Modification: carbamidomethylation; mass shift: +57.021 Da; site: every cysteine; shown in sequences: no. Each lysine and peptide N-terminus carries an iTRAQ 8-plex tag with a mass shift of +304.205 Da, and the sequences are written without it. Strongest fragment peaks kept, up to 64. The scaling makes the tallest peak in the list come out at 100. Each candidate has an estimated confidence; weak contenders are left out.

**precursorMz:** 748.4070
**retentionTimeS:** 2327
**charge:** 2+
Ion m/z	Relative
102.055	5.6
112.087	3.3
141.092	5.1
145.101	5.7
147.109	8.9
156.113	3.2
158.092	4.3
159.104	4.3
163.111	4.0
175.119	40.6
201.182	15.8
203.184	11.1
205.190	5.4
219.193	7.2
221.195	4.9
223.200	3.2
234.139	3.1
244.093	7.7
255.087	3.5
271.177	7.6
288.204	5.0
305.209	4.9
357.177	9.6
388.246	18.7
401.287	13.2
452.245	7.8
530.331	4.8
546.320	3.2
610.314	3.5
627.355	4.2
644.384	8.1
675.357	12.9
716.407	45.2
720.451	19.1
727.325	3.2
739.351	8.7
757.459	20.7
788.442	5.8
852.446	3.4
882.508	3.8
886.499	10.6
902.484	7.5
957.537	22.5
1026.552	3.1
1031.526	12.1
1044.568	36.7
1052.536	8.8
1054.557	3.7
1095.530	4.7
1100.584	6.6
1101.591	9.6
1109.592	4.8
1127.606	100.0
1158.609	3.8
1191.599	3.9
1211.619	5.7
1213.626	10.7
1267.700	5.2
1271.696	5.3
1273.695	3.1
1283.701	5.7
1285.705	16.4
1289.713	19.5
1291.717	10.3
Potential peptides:
  M(ox)SAEINEIIR | confident
Precursor error: -1.6 ppm
Explained intensity: 45%
Neutral mass: 1494.799 Da
Identified fragments: precursor-CH4SO 2+ at 716.41 | y1 at 175.12 | y9 at 1044.57 | y8 at 957.54 | y6 at 757.46 | y3 at 401.29 | b4-CH4SO at 675.36 | b7-CH4SO at 1031.53 | y7 at 886.50 | EIN internal at 357.18 | b4 at 739.35 | b1 at 452.25 | y2-NH3 at 271.18 | b6-CH4SO at 902.48 | b5-CH4SO at 788.44 | immonium E at 102.06 | y2 at 288.20 | y4 at 530.33 | b7 at 1095.53 | y1-NH3 at 158.09 | b8-NH3 at 1191.60 | b3 at 610.31 | b5 at 852.45 | immonium R-NH3 at 112.09 | b3-CH4SO at 546.32 | y9-H2O at 1026.55

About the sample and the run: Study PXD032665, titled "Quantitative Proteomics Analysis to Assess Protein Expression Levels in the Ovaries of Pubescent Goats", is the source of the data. The sample material stems from Capra hircus. Sample conditions: strain: Anhui white goat; material: ovary; itraq mix: prepubertal and pubertal ovaries. Enzyme used for proteolysis: trypsin. Mass spectrometer used: Q Exactive HF.